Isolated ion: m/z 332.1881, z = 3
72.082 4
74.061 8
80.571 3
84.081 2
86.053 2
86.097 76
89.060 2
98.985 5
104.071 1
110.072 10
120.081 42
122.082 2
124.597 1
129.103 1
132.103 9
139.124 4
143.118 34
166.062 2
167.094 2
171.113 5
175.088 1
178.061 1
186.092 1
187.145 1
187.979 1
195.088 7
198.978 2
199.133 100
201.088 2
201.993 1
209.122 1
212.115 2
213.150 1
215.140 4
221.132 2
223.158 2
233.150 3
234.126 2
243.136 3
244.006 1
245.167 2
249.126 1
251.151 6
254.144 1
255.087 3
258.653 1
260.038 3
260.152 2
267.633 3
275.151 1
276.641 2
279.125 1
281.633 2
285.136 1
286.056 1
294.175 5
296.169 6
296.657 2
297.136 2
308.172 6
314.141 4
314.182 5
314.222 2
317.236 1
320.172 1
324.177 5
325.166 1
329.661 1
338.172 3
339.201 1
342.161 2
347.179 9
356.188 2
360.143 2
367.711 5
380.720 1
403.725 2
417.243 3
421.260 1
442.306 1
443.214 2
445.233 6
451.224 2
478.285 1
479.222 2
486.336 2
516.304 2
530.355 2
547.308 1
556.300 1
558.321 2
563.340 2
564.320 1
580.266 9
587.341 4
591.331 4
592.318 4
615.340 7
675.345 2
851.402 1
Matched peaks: 132.103 -> y1, 233.150 -> y2, 356.188 -> y6++, 171.113 -> b2, 421.260 -> b4, 478.285 -> b5, 615.340 -> b6, 308.172 -> b6++, 215.140 -> y2-H2O, 556.300 -> y5-H2O, 347.179 -> y6-H2O++, 403.725 -> y7-H2O++, 143.118 -> a2, 587.341 -> a6, 167.094 -> internal HG-CO, 195.088 -> internal HG, 221.132 -> internal FT-CO, 223.158 -> internal LH-CO, 249.126 -> internal FT, 251.151 -> internal LH, 285.136 -> internal HF, 342.161 -> internal GHF, 445.233 -> internal LHGH, 74.061 -> immonium T, 86.097 -> immonium L/I, 110.072 -> immonium H, 120.081 -> immonium F
Possible peptides:
#1 GLLHGHFTL (0.99)
Precursor mass error: +2.9 ppm; Backbone bonds with an ion: 7 of 8; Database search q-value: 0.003; Source protein: Elongator complex protein 1 (ELP1, O95163); Measured neutral mass: 993.542 Da; Order taken from the database: G1-L2

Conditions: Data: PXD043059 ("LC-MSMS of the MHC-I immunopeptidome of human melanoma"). Source organism: Homo sapiens. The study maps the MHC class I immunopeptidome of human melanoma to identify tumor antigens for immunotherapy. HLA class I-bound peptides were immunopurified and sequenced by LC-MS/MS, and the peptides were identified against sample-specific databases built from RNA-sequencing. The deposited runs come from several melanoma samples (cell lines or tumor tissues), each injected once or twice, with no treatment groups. Sample details: extract: MHC class I immunoprecipitated peptides. Take into account that no protease digestion was applied to these peptides. Instrument used: orbitrap.